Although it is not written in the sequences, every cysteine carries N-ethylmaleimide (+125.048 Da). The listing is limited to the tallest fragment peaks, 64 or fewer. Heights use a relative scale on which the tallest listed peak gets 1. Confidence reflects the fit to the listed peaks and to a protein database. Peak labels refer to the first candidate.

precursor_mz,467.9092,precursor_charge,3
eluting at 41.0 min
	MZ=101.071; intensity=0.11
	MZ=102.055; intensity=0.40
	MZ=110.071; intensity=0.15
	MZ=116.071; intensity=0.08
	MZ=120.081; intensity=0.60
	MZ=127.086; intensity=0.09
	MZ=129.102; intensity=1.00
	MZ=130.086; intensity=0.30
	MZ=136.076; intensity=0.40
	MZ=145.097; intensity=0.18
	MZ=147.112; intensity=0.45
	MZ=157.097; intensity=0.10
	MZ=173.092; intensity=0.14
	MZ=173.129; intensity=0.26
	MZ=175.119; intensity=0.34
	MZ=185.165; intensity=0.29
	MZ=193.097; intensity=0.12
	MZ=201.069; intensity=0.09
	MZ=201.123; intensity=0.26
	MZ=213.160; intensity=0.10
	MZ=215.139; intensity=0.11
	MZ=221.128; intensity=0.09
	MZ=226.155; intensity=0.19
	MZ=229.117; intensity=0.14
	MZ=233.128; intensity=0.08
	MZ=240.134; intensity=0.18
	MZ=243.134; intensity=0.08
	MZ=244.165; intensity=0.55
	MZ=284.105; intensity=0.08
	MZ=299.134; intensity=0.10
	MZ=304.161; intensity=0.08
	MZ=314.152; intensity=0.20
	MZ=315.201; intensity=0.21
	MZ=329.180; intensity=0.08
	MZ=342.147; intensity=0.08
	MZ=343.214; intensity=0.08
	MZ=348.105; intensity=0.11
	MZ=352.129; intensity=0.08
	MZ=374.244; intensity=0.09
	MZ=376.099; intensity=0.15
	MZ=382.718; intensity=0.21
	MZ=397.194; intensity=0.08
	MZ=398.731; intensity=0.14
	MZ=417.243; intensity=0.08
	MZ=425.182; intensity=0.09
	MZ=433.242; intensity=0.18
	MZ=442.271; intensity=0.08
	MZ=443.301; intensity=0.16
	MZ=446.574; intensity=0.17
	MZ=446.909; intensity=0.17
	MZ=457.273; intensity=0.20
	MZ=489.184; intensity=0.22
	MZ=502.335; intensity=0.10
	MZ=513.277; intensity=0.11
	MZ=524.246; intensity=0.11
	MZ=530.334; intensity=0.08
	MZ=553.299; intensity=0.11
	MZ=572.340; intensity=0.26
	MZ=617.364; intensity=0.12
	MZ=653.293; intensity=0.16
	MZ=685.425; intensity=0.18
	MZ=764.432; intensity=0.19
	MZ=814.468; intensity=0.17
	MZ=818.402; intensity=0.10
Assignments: 147.112 is y1 +K; 244.165 is y2 +P; 315.201 is y3 +A; 443.301 is y4 +K; 572.340 is y5 +E; 685.425 is y6 +I; 343.214 is y6^2+; 814.468 is y7 +E; 457.273 is y8^2+ +V; 376.099 is b2 +M(ox)C; 489.184 is b3 +L; 129.102 is y1-H2O; 130.086 is y1-NH3; 226.155 is y2-H2O; 398.731 is y7-H2O^2+; 425.182 is b3-CH4SO; 653.293 is b5-CH4SO; 348.105 is a2; 446.574 is p-CH4SO^3+; 329.180 is EKA internal; 102.055 is imm(E); 446.909 is p-CH4SO^3+ isotope
Interpretation: M(ox)CLVEIEKAPK [0.99]
Chemical formula: C61H104N14O19S2
Error: +1.0 ppm
Cleavages seen: 9 of 10
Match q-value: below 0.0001
Species: Rattus norvegicus
Observed mass: 1400.706 Da

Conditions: The biological source of the sample is Rattus norvegicus. Sample conditions: material: cardiac mitochondria; treatment: ex vivo ischemia-reperfusion; medium: hyperglycemic Krebs-Henseleit buffer. Proteins were subjected to digestion with trypsin. The experiment used Q Exactive HF as its mass spectrometer.